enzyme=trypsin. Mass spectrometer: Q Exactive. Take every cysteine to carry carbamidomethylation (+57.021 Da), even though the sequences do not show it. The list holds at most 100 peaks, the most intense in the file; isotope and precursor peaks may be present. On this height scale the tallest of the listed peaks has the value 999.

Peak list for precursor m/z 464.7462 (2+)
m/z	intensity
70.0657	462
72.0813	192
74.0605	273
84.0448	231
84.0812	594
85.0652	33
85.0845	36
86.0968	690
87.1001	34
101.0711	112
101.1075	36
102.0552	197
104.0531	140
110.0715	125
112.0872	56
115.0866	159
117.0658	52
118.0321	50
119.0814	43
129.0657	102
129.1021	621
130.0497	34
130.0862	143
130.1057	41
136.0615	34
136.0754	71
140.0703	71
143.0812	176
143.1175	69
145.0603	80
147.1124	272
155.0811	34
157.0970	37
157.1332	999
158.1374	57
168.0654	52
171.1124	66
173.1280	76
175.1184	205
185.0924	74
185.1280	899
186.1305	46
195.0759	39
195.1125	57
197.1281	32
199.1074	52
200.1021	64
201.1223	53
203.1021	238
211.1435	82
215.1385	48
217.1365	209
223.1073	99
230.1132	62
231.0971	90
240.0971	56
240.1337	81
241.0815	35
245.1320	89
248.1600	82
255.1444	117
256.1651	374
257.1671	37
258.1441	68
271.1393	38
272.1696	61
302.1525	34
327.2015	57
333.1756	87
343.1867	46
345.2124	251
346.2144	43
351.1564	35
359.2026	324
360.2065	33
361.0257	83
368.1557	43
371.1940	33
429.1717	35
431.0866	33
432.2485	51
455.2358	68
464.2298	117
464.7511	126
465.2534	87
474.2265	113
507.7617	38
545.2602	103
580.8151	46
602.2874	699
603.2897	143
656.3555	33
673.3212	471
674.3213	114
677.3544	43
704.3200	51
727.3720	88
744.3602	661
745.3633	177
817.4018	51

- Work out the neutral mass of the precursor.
  927.478 Da, which is the difference m/z − 1.00728 multiplied by 2.

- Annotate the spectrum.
  175.1184: y1, 272.1696: y2, 359.2026: y3, 474.2265: y4, 545.2602: y5, 602.2874: y6, 673.3212: y7, 744.3602: y8, 185.1280: b2, 256.1651: b3, 327.2015: b4, 255.1444: y2-NH3, 157.1332: a2, 101.0711: int(AG-CO), 115.0866: int(AA-CO), 129.0657: int(AG), 143.0812: int(AA), 157.0970: int(SP-CO), 185.0924: int(SP), 200.1021: int(AAG), 271.1393: int(AAGA), 70.0657: imm. P, 86.0968: imm. L/I, 112.0872: imm. R-NH3, 87.1001: imm. L/I M+1, 158.1374: a2 M+1, 186.1305: b2 M+1, 257.1671: b3 M+1, 360.2065: y3 M+1, 603.2897: y6 M+1, 674.3213: y7 M+1, 745.3633: y8 M+1

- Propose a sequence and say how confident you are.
  - ALAAGADSPR - near certain, 99%

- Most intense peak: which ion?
  The peak at m/z 157.1332 is the ion a2, which here means the first 2 residues (AL), charge 1+, minus CO.

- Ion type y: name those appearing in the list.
  y1, y2, y3, y4, y5, y6, y7 and y8.

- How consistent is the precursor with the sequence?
  The calculated value is m/z 464.7460, and the resulting error is +0.5 ppm.